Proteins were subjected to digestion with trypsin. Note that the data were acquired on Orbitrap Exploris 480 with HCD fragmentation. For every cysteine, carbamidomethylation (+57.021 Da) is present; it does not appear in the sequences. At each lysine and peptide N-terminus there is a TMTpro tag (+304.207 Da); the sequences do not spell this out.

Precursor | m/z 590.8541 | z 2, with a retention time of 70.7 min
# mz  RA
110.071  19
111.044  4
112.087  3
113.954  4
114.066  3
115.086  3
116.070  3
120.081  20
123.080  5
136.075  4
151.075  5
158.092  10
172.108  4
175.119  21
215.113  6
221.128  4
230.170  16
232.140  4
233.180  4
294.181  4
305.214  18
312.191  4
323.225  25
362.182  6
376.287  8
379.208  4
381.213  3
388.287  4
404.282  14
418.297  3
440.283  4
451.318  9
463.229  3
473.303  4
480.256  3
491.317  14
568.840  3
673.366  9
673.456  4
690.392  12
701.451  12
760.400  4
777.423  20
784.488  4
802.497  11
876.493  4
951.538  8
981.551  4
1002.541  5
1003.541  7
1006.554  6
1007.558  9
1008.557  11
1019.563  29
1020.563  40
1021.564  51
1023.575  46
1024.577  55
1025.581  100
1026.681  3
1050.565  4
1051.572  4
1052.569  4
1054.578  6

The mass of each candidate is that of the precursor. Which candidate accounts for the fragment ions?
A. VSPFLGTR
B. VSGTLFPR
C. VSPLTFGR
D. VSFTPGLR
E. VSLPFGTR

Choice C, VSPLTFGR.

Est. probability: 99%
What each peak is:
112.087	imm(R-NH3)
120.081	imm(F)
158.092	y1-NH3
175.119	y1
215.113	y2-NH3
232.140	y2
294.181	int(PLT-H2O)
305.214	tag ion
312.191	int(PLT)
362.182	y3-NH3
376.287	a1
379.208	y3
404.282	b1
463.229	y4-NH3
473.303	b2-H2O
480.256	y4
491.317	b2
673.366	y6-NH3
673.456	a4
690.392	y6
701.451	b4
760.400	y7-NH3
777.423	y7
784.488	b5-H2O
802.497	b5